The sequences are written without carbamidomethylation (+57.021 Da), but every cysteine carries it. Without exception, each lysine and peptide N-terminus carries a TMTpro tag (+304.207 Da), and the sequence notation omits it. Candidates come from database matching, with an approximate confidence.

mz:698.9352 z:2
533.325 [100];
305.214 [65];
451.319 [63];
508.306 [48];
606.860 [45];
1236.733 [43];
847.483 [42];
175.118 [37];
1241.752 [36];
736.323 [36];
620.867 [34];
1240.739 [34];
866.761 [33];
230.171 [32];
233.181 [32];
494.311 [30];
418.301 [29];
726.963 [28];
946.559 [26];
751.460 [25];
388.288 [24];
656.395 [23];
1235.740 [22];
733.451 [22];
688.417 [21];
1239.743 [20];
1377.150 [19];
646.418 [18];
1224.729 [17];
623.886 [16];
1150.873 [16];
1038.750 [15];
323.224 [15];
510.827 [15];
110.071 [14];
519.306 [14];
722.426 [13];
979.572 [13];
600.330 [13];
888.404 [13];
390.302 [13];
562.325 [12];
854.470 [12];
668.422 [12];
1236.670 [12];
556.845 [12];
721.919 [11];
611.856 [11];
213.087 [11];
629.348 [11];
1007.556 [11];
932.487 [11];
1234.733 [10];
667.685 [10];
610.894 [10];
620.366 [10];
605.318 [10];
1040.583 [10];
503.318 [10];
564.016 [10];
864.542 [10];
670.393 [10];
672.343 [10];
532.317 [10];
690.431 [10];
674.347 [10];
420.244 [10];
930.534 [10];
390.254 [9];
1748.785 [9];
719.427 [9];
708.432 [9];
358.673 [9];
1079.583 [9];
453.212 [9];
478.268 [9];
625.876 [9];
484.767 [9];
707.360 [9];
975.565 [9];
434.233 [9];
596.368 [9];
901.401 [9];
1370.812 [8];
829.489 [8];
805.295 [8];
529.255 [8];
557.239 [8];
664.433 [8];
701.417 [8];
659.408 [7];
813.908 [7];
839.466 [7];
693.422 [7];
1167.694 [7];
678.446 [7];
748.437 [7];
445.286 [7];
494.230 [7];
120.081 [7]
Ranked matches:
1. LDISNVK | 0.80
2. IDISNVK | 0.20
The I/L forms fit the peaks equally well.
Observed mass: 1395.856 Da
Ions assigned (top candidate): 305.214 tag ion | 390.302 a1 | 418.301 b1 | 451.319 y1 | 533.325 b2 | 646.418 b3 | 664.433 y3 | 690.431 p-NH3^2 | 733.451 b4 | 751.460 y4 | 829.489 b5-H2O | 847.483 b5 | 864.542 y5 | 946.559 b6 | 979.572 y6

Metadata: The sample under study is from Homo sapiens. Sample conditions: run type: fraction series; material: spinal cord tissue; extract: high-pH reversed-phase peptide fraction; fraction: 06. Cleaved with trypsin. Acquired on Orbitrap Astral with HCD.